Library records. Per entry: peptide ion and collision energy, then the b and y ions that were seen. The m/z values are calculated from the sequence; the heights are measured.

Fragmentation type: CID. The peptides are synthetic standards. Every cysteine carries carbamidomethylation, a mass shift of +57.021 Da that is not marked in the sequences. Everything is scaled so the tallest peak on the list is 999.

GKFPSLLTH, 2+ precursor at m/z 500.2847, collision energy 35
'156.077': 47 (y1+)
'186.124': 288 (b2+)
'242.150': 1 (y4++)
'257.124': 40 (y2+)
'259.142': 2 (b5++)
'285.666': 2 (y5++)
'333.192': 413 (b3+)
'334.192': 73 (y6++)
'370.208': 48 (y3+)
'372.226': 45 (b7++)
'407.727': 129 (y7++)
'430.245': 22 (b4+)
'471.774': 15 (y8++)
'517.277': 6 (b5+)
'570.325': 49 (y5+)
'630.361': 30 (b6+)
'667.377': 999 (y6+)
'743.445': 39 (b7+)
'814.446': 586 (y7+)
'844.493': 89 (b8+)

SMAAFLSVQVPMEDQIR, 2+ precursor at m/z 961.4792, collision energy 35
'288.203': 3 (y2+)
'290.117': 3 (b3+)
'361.154': 4 (b4+)
'416.262': 12 (y3+)
'494.250': 2 (y8++)
'508.222': 14 (b5+)
'531.289': 55 (y4+)
'558.279': 3 (y9++)
'621.307': 36 (b6+)
'651.330': 2 (y11++)
'660.331': 19 (y5+)
'707.872': 4 (y12++)
'708.339': 21 (b7+)
'781.406': 11 (y13++)
'791.372': 27 (y6+)
'807.407': 41 (b8+)
'852.443': 9 (y15++)
'888.424': 999 (y7+)
'935.466': 83 (b9+)
'987.493': 275 (y8+)
'1034.534': 311 (b10+)
'1115.551': 297 (y9+)
'1131.587': 8 (b11+)
'1214.620': 80 (y10+)
'1262.627': 5 (b12+)
'1301.652': 140 (y11+)
'1391.670': 24 (b13+)
'1414.736': 41 (y12+)
'1506.697': 3 (b14+)
'1561.804': 11 (y13+)
'1632.841': 1 (y14+)
'1634.755': 4 (b15+)
'1747.839': 15 (b16+)

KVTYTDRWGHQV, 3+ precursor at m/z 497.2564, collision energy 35
'165.113': 2 (b3++)
'192.106': 2 (y3++)
'228.171': 201 (b2+)
'246.145': 79 (y2+)
'297.168': 6 (b5++)
'329.218': 24 (b3+)
'383.204': 79 (y3+)
'391.706': 144 (y6++)
'432.732': 45 (b7++)
'440.225': 52 (y4+)
'449.220': 204 (y7++)
'492.282': 1 (b4+)
'499.744': 11 (y8++)
'525.772': 13 (b8++)
'554.283': 30 (b9++)
'581.275': 189 (y9++)
'593.329': 15 (b5+)
'622.812': 707 (b10++)
'626.305': 48 (y5+)
'631.799': 969 (y10++)
'681.333': 999 (y11++)
'686.841': 421 (b11++)
'708.356': 78 (b6+)
'782.406': 30 (y6+)
'864.457': 36 (b7+)
'897.433': 18 (y7+)
'998.480': 26 (y8+)
'1050.537': 1 (b8+)
'1107.558': 10 (b9+)
'1161.544': 7 (y9+)
'1244.617': 1 (b10+)
'1262.591': 1 (y10+)

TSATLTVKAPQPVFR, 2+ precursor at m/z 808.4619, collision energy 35
'260.124': 9 (b3+)
'322.187': 27 (y2+)
'361.172': 26 (b4+)
'421.256': 15 (y3+)
'437.256': 2 (b9++)
'471.780': 11 (y8++)
'474.256': 26 (b5+)
'518.309': 128 (y4+)
'521.314': 58 (y9++)
'571.838': 61 (y10++)
'575.304': 68 (b6+)
'598.338': 12 (b12++)
'628.380': 70 (y11++)
'646.367': 29 (y5+)
'674.372': 79 (b7+)
'678.904': 71 (y12++)
'714.422': 62 (y13++)
'721.406': 22 (b14++)
'743.420': 999 (y6+)
'757.938': 35 (y14++)
'802.467': 2 (b8+)
'814.457': 871 (y7+)
'873.504': 437 (b9+)
'942.552': 931 (y8+)
'970.557': 17 (b10+)
'1041.620': 326 (y9+)
'1098.615': 80 (b11+)
'1142.668': 379 (y10+)
'1195.668': 3 (b12+)
'1255.752': 65 (y11+)
'1294.737': 20 (b13+)
'1356.800': 13 (y12+)
'1427.837': 5 (y13+)
'1441.805': 40 (b14+)

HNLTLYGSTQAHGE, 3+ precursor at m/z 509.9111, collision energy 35
'148.060': 25 (y1+)
'183.100': 9 (b3++)
'205.082': 36 (y2+)
'207.093': 9 (y4++)
'233.624': 15 (b4++)
'252.109': 8 (b2+)
'271.122': 20 (y5++)
'290.166': 15 (b5++)
'321.646': 86 (y6++)
'342.141': 101 (y3+)
'365.162': 164 (y7++)
'365.193': 164 (b3+)
'371.698': 312 (b6++)
'393.672': 337 (y8++)
'400.208': 268 (b7++)
'413.178': 567 (y4+)
'443.725': 276 (b8++)
'466.241': 999 (b4+)
'475.204': 346 (y9++)
'494.248': 227 (b9++)
'531.746': 24 (y10++)
'541.237': 318 (y5+)
'558.278': 433 (b10++)
'579.325': 746 (b5+)
'582.270': 15 (y11++)
'593.796': 225 (b11++)
'638.812': 13 (y12++)
'642.284': 238 (y6+)
'662.326': 178 (b12++)
'690.836': 257 (b13++)
'695.833': 7 (y13++)
'729.316': 136 (y7+)
'742.388': 364 (b6+)
'786.338': 278 (y8+)
'799.410': 124 (b7+)
'886.442': 73 (b8+)
'949.401': 26 (y9+)
'987.489': 9 (b9+)
'1062.485': 3 (y10+)

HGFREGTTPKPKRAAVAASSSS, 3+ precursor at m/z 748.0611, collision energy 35
'280.114': 15 (y3+)
'314.154': 5 (b5++)
'342.156': 12 (b3+)
'367.146': 23 (y4+)
'393.188': 18 (b7++)
'438.183': 14 (y5+)
'443.712': 55 (b8++)
'492.238': 2 (b9++)
'498.257': 14 (b4+)
'509.220': 28 (y6+)
'556.286': 382 (b10++)
'566.309': 64 (y12++)
'604.812': 32 (b11++)
'608.289': 53 (y7+)
'627.300': 134 (b5+)
'630.357': 22 (y13++)
'668.860': 112 (b12++)
'679.326': 140 (y8+)
'684.321': 999 (b6+)
'729.407': 20 (y15++)
'779.931': 2 (y16++)
'782.429': 30 (b14++)
'785.369': 22 (b7+)
'808.442': 43 (y17++)
'817.947': 137 (b15++)
'867.482': 331 (b16++)
'886.417': 52 (b8+)
'903.000': 262 (b17++)
'906.464': 54 (y10+)
'938.519': 521 (b18++)
'951.014': 51 (y19++)
'982.035': 168 (b19++)
'983.469': 54 (b9+)
'1024.548': 40 (y20++)
'1025.551': 123 (b20++)
'1053.059': 63 (y21++)
'1069.067': 22 (b21++)
'1111.564': 99 (b10+)
'1131.612': 277 (y12+)
'1259.707': 4 (y13+)
'1336.712': 2 (b12+)
'1356.759': 4 (y14+)

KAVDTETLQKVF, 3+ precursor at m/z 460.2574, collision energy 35
'150.108': 1 (b3++)
'166.086': 166 (y1+)
'197.128': 2 (y3++)
'200.139': 1 (b2+)
'258.145': 1 (b5++)
'261.158': 7 (y4++)
'265.155': 15 (y2+)
'299.208': 6 (b3+)
'317.700': 30 (y5++)
'322.666': 12 (b6++)
'368.224': 45 (y6++)
'373.190': 33 (b7++)
'393.250': 38 (y3+)
'414.235': 11 (b4+)
'429.732': 51 (b8++)
'432.745': 12 (y7++)
'483.269': 2 (y8++)
'493.761': 38 (b9++)
'515.282': 10 (b5+)
'521.308': 157 (y4+)
'540.782': 4 (y9++)
'557.809': 97 (b10++)
'590.316': 9 (y10++)
'607.343': 999 (b11++)
'634.392': 33 (y5+)
'644.325': 54 (b6+)
'735.440': 28 (y6+)
'745.373': 33 (b7+)
'858.457': 6 (b8+)
'864.483': 1 (y7+)
'986.515': 5 (b9+)
'1080.557': 1 (y9+)
'1114.610': 1 (b10+)

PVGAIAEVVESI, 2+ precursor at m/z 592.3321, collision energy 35
'197.128': 4 (b2+)
'219.134': 262 (y2+)
'254.150': 7 (b3+)
'325.187': 25 (b4+)
'348.177': 265 (y3+)
'438.271': 170 (b5+)
'447.245': 543 (y4+)
'509.308': 155 (b6+)
'546.313': 531 (y5+)
'638.351': 613 (b7+)
'675.356': 138 (y6+)
'737.419': 999 (b8+)
'746.393': 161 (y7+)
'836.488': 809 (b9+)
'859.477': 21 (y8+)
'930.514': 4 (y9+)
'965.530': 763 (b10+)
'987.536': 10 (y10+)
'1052.562': 312 (b11+)
'1086.604': 1 (y11+)

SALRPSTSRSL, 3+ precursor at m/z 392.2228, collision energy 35
'132.102': 3 (y1+)
'159.076': 59 (b2+)
'188.121': 1 (y3++)
'214.634': 4 (b4++)
'219.134': 1 (y2+)
'231.637': 1 (y4++)
'263.161': 2 (b5++)
'272.160': 3 (b3+)
'282.161': 3 (y5++)
'306.677': 4 (b6++)
'325.677': 1 (y6++)
'357.201': 9 (b7++)
'374.203': 28 (y7++)
'400.717': 1 (b8++)
'428.262': 5 (b4+)
'452.254': 43 (y8++)
'462.267': 9 (y4+)
'478.767': 1 (b9++)
'508.796': 999 (y9++)
'522.283': 2 (b10++)
'525.314': 1 (b5+)
'544.315': 35 (y10++)
'563.315': 3 (y5+)
'612.346': 1 (b6+)
'650.347': 1 (y6+)
'713.394': 1 (b7+)
'747.400': 3 (y7+)

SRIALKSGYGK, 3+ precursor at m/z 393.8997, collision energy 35
'147.113': 62 (y1+)
'179.116': 2 (b3++)
'184.102': 5 (y3++)
'204.134': 63 (y2+)
'214.634': 5 (b4++)
'244.140': 35 (b2+)
'256.129': 70 (y5++)
'271.176': 11 (b5++)
'320.177': 87 (y6++)
'335.224': 53 (b6++)
'357.224': 42 (b3+)
'367.198': 83 (y3+)
'376.719': 72 (y7++)
'378.740': 243 (b7++)
'407.251': 24 (b8++)
'412.237': 23 (y8++)
'424.219': 234 (y4+)
'428.262': 218 (b4+)
'468.779': 42 (y9++)
'488.782': 31 (b9++)
'511.251': 956 (y5+)
'517.293': 131 (b10++)
'541.346': 999 (b5+)
'639.346': 83 (y6+)
'669.441': 126 (b6+)
'752.430': 9 (y7+)
'756.473': 2 (b7+)
'813.494': 2 (b8+)
'823.467': 2 (y8+)